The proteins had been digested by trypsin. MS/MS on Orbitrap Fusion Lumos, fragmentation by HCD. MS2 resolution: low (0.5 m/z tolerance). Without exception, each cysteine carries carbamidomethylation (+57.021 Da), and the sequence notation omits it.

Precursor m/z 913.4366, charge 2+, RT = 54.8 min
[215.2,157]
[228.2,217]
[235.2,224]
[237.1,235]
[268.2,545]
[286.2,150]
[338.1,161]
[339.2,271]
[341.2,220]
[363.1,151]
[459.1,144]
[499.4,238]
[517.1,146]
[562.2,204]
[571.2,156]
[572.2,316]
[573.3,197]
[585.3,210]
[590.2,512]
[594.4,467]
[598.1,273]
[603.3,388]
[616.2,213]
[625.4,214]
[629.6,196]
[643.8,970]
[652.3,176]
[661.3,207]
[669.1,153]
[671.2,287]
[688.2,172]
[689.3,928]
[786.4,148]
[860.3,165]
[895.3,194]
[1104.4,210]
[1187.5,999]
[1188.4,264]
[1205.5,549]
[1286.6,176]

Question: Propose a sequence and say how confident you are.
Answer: SM(ox)QGGLVGNDETVALTAF [0.99]

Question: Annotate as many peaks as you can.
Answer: b12-H2O at 1187.5 | b7 at 689.3 | b12 at 1205.5 | b6 at 590.2 | b6-H2O at 572.2 | b7-H2O at 671.2 | b12-H2O M+1 at 1188.4 | y2 at 237.1 | b2 at 235.2 | b11 at 1104.4 | a7 at 661.3 | b13-H2O at 1286.6 | b9 at 860.3 | y3 at 338.1 | b3 at 363.1 | b5-H2O at 459.1

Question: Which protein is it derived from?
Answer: Complement C4-A (C4A, P0C0L4), residues 1127 to 1144 (not unique: other genes encoding it, 1).

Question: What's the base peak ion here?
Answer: m/z 1187.5 = b12-H2O; the first 12 residues (SMQGGLVGNDET), charge 1+ after loss of water.

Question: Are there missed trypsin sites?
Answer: No.